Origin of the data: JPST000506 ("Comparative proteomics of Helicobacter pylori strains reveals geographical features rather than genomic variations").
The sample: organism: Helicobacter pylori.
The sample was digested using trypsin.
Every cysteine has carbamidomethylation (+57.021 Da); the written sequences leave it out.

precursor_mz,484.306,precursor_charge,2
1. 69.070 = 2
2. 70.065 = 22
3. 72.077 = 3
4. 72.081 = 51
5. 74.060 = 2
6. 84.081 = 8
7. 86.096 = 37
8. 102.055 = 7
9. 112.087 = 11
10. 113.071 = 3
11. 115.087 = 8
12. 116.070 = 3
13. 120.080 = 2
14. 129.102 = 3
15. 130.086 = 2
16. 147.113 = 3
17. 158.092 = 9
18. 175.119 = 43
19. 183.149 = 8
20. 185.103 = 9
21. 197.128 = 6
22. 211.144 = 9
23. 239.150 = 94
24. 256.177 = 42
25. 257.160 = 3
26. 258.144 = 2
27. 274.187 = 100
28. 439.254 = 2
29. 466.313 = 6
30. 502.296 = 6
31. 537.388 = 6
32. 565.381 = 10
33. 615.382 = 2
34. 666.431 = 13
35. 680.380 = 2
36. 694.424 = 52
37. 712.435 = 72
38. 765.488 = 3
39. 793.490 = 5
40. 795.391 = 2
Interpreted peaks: 175.119 [y1]; 274.187 [y2]; 502.296 [y4]; 615.382 [y5]; 712.435 [y6]; 256.177 [b2]; 466.313 [b4]; 565.381 [b5]; 694.424 [b6]; 793.490 [b7]; 158.092 [y1-17]; 257.160 [y2-17]; 239.150 [b2-17]; 537.388 [a5]; 666.431 [a6]; 183.149 [internal-PL-28]; 211.144 [internal-PL]; 439.254 [internal-PLVE]; 70.065 [immonium P]; 72.081 [immonium V]; 86.096 [immonium L/I]; 102.055 [immonium E]; 112.087 [immonium R-17]
Best hit: VRPLVEVR
Match confidence: 0.99
Formula: C43H78N14O11; Theoretical neutral mass: 966.5974 Da; Intensity explained: 91%; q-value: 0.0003; Protein match: Small ribosomal subunit protein uS7 (rpsG, P66609); Protein positions: 68-75